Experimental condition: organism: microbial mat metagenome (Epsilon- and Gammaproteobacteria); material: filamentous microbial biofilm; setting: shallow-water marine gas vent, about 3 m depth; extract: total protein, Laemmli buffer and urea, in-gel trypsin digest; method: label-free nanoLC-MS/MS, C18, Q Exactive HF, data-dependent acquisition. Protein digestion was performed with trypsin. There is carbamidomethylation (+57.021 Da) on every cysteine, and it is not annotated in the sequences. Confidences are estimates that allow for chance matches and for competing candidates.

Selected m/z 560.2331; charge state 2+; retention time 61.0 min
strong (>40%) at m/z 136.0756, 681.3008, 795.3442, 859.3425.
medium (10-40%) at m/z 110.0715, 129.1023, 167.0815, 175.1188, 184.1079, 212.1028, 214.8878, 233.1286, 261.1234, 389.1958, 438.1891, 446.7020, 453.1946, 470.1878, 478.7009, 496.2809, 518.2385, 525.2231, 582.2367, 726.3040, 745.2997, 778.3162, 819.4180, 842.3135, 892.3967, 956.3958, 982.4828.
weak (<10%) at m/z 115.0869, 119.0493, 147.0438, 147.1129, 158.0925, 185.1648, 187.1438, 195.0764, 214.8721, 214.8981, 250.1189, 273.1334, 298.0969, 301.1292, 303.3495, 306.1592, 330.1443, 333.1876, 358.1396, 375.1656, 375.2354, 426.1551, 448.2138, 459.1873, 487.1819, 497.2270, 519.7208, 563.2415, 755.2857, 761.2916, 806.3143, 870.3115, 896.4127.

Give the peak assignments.
175.1188 -> y1+ +R, 306.1592 -> y2+ +M, 453.1946 -> y3+ +M(+15.99), 582.2367 -> y4+ +E, 745.2997 -> y5+ +Y, 859.3425 -> y6+ +N, 956.3958 -> y7+ +P, 478.7009 -> y7++, 261.1234 -> b2+ +YP, 375.1656 -> b3+ +N, 158.0925 -> y1-NH3+, 389.1958 -> y3-CH4SO+, 518.2385 -> y4-CH4SO+, 681.3008 -> y5-CH4SO+, 795.3442 -> y6-CH4SO+, 842.3135 -> y6-NH3+, 892.3967 -> y7-CH4SO+, 446.7020 -> y7-CH4SO++, 470.1878 -> y7-NH3++, 358.1396 -> b3-NH3+, 233.1286 -> a2+, 136.0756 -> imm. Y

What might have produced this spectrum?
1) YPNYEM(+15.99)MR | 90%
2) YPNYEMM(+15.99)R | 10%
The peaks do not settle the modification site.

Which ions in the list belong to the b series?
b2 and b3.

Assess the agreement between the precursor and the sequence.
With a calculated m/z of 560.2335, the error comes to -0.8 ppm.

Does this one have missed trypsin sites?
There are none.

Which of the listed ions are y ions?
y1, y2, y3, y4, y5, y6 and y7.